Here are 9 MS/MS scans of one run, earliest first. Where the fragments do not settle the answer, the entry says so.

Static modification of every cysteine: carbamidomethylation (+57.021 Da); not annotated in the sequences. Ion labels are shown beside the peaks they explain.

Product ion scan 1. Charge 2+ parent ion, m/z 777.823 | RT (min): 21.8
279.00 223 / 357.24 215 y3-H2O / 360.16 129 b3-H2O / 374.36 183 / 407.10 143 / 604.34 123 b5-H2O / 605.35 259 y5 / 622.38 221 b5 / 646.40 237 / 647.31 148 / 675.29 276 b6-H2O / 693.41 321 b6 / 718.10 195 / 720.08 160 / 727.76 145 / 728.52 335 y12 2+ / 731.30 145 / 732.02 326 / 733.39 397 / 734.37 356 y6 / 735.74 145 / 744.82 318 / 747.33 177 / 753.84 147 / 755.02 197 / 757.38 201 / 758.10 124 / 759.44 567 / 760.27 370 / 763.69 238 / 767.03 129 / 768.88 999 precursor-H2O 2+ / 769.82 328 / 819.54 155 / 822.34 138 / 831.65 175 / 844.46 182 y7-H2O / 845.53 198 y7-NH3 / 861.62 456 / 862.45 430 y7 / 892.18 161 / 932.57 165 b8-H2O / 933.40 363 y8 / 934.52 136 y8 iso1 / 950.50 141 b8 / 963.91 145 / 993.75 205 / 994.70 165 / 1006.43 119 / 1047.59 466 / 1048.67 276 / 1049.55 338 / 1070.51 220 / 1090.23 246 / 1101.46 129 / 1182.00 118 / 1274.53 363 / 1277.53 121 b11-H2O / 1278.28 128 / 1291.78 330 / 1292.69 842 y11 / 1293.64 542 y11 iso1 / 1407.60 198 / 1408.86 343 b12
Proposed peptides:
* VYDEDAQEDDN(+0.98)LK | 0.55
* VYDEDAQ(+0.98)EDDNLK | 0.35
Same sequence; the site is what is uncertain.

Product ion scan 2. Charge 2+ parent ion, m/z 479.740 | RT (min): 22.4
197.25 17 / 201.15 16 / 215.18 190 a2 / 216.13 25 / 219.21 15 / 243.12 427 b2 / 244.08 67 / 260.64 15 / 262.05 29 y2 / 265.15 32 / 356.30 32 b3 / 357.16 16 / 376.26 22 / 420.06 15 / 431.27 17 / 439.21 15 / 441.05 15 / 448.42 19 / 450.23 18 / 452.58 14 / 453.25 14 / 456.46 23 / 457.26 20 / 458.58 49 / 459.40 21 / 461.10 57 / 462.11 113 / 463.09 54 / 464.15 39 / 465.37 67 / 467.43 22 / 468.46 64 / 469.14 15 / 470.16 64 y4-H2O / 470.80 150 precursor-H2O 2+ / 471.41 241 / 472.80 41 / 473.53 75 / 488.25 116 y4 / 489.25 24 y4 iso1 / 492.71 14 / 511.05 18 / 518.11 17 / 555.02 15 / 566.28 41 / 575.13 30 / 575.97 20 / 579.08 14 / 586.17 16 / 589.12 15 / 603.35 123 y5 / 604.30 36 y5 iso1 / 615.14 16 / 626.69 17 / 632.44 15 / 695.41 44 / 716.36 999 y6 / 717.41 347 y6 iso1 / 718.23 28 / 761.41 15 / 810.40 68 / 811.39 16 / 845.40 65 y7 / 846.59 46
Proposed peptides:
* LEIN(+0.98)PEDK | 0.98
Modified residues: deamidation on N4 | Monoisotopic mass: 957.4655 Da | Share of listed intensity explained: 60% | Bonds covered: 5 of 7 | Order not shown by the fragments: P5-E6, D7-K8

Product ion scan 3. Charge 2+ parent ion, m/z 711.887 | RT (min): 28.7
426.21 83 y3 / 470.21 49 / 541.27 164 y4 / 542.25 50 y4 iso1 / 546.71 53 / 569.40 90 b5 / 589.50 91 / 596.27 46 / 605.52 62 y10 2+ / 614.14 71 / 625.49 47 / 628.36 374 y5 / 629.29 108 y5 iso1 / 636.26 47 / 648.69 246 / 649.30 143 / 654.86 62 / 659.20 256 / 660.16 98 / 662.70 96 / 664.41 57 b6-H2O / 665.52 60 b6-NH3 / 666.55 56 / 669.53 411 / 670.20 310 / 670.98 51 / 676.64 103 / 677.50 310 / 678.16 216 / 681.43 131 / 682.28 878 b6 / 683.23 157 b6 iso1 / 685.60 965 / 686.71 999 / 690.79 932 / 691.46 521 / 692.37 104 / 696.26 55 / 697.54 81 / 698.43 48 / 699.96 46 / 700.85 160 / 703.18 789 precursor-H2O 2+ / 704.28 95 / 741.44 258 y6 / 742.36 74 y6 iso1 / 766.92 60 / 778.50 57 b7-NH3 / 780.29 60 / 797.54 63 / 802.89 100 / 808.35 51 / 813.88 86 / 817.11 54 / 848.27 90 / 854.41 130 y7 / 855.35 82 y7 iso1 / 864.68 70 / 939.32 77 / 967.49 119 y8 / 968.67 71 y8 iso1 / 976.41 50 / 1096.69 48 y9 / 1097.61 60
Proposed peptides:
* VNLELILSN(+0.98)HNR | 0.80
* VNLELILSNHN(+0.98)R | 0.20
Same sequence; the site is what is uncertain.

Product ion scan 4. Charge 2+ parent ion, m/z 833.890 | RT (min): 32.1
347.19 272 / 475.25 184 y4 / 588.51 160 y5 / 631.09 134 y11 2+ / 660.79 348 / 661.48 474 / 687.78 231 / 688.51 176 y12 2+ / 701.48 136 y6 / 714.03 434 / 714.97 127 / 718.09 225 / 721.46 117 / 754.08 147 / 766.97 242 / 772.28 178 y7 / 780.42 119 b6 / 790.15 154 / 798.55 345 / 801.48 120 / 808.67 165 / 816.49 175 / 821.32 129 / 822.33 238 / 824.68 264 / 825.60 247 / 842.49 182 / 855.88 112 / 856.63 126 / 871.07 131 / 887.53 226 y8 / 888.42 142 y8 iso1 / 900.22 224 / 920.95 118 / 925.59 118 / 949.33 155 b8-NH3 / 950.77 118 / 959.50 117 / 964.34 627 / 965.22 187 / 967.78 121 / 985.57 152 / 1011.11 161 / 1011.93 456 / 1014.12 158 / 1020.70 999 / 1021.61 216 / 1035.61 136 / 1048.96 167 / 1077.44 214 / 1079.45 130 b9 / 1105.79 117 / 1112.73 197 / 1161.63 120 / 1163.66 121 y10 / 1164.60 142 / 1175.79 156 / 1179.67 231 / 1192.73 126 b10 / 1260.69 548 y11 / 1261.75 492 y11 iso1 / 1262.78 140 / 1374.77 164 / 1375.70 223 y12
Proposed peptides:
* YQN(+0.98)PEFDALLNEGR | 0.45
* YQ(+0.98)NPEFDALLNEGR | 0.30
Same sequence; the site is what is uncertain.

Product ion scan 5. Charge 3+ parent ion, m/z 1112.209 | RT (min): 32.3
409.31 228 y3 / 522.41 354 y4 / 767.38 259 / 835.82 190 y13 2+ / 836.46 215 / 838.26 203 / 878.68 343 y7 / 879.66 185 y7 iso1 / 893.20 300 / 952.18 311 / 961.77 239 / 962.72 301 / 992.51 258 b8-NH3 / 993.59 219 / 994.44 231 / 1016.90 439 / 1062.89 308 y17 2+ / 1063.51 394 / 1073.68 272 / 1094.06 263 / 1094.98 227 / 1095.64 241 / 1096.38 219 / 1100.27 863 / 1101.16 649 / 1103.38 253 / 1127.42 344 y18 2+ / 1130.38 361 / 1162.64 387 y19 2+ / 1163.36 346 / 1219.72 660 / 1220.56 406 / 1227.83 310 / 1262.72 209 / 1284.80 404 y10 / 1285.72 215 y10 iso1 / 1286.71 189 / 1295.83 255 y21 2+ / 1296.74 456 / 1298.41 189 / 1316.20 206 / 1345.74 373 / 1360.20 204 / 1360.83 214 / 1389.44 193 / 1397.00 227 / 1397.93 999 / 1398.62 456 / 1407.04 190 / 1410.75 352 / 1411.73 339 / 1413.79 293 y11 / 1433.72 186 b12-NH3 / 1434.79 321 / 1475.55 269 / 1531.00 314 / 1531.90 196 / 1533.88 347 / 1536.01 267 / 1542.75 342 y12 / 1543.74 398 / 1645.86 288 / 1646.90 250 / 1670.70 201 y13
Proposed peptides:
* QQQTEQHEAELQVLKEEYQDQLDLYAR selected as M+2 | 0.95
Modified residues: none | Monoisotopic mass: 3331.5957 Da | Share of listed intensity explained: 22% | Bonds covered: 11 of 26 | Order not shown by the fragments: Q1-Q6, H7-E8, L11-L14, Y18-D20, Q21-D23, Y25-R27

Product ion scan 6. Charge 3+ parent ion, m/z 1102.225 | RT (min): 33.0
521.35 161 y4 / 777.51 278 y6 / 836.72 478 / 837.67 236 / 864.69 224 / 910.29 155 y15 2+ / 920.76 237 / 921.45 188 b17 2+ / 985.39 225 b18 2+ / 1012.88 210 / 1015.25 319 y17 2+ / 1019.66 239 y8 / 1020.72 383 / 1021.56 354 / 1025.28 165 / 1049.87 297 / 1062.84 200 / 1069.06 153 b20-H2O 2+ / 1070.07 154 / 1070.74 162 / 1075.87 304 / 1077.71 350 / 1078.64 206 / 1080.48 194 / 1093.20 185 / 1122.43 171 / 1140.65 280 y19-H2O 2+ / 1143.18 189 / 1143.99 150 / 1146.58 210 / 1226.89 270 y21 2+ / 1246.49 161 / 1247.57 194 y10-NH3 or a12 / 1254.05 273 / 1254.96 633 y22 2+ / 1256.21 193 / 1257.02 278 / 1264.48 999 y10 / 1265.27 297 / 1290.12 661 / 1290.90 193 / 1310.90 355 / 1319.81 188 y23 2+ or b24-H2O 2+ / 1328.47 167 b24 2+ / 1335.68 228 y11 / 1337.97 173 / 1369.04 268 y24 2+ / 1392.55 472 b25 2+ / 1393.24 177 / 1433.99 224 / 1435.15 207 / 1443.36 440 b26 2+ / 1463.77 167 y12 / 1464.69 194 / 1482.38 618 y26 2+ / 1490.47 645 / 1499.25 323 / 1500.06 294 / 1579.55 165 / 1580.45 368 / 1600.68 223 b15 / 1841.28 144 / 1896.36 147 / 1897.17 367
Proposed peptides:
* NVQIIVEGPGHMPLN(+0.98)QIQANMEIQQTICK | 0.65
* NVQIIVEGPGHMPLNQ(+0.98)IQANMEIQQTICK | 0.10
* NVQIIVEGPGHMPLNQIQ(+0.98)ANMEIQQTICK | 0.05
Same sequence; the site is what is uncertain.

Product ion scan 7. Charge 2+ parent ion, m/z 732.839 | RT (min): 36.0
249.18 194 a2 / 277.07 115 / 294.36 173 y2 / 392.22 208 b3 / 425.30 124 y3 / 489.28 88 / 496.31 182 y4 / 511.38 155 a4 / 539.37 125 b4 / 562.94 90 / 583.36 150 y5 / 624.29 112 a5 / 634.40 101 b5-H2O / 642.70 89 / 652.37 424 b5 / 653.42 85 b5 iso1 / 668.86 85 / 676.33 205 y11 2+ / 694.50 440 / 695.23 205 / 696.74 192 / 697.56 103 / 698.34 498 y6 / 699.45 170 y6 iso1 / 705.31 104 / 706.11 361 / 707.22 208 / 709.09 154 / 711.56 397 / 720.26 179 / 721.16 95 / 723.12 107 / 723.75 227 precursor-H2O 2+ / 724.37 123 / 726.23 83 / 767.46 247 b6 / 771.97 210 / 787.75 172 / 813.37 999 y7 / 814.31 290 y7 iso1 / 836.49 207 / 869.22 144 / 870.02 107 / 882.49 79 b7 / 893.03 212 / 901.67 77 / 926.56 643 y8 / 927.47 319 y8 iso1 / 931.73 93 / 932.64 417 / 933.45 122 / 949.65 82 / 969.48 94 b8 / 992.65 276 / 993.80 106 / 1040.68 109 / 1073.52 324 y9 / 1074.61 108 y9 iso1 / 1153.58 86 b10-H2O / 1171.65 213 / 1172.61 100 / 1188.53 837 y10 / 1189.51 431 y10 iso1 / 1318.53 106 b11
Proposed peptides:
* LYDFLDN(+0.98)SAMFK | 0.99
Modified residues: deamidation on N7 | Monoisotopic mass: 1463.6643 Da | Share of listed intensity explained: 57% | Bonds covered: 11 of 11 | Order not shown by the fragments: none

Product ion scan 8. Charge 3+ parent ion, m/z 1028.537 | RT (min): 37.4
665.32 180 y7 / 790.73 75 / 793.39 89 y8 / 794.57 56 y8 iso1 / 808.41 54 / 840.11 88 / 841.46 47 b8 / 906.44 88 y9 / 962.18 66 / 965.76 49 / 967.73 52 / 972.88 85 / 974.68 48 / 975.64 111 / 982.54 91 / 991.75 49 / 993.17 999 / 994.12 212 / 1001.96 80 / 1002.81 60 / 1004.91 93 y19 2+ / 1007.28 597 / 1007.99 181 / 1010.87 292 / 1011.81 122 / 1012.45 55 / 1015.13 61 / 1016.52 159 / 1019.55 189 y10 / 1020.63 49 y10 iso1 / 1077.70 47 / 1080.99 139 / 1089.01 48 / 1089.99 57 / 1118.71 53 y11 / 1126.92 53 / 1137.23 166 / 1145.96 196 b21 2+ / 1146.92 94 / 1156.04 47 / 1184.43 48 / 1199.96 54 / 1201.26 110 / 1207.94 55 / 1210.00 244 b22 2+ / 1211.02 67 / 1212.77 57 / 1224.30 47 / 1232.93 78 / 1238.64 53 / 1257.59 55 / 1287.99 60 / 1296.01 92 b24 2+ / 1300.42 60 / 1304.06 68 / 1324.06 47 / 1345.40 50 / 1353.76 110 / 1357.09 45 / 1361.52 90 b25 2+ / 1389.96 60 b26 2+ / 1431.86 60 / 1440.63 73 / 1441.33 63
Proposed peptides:
* KELIANTASFINNYTGLNVLLQGDMGTGK selected as M+1 | 0.80
* KELIANTASFIN(+0.98)NYTGLNVLLQGDMGTGK | 0.10
* KELIANTASFINN(+0.98)YTGLNVLLQGDMGTGK | 0.05
A deamidated peptide is hard to tell from a heavier isotope of the unmodified one.

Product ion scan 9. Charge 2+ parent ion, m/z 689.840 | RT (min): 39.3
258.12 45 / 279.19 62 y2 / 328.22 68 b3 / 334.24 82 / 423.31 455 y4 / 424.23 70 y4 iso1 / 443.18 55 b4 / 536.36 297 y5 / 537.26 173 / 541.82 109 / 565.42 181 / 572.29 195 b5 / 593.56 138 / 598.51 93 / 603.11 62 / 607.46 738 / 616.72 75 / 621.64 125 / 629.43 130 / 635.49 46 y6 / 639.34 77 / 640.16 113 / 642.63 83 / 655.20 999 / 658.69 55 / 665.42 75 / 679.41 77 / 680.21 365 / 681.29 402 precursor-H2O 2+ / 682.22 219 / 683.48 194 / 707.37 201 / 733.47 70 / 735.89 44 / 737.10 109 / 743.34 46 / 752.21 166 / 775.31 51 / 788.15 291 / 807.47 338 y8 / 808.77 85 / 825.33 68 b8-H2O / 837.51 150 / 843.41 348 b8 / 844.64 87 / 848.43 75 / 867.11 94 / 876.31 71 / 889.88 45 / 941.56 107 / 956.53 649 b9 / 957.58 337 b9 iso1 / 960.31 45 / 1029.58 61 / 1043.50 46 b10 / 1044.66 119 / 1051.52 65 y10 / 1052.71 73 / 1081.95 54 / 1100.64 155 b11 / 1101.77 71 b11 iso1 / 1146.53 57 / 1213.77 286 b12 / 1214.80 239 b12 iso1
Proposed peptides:
* IDVDEN(+0.98)GVISGLF | 0.95
Modified residues: deamidation on N6 | Monoisotopic mass: 1377.6664 Da | Share of listed intensity explained: 40% | Bonds covered: 9 of 12 | Order not shown by the fragments: I1-V3, N6-G7

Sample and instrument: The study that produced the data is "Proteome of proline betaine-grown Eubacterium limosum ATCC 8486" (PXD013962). The analysed material came from Eubacterium limosum. Digest: trypsin. Spectrometer: Orbitrap Fusion. Expect fragment mass errors of up to 0.5 m/z.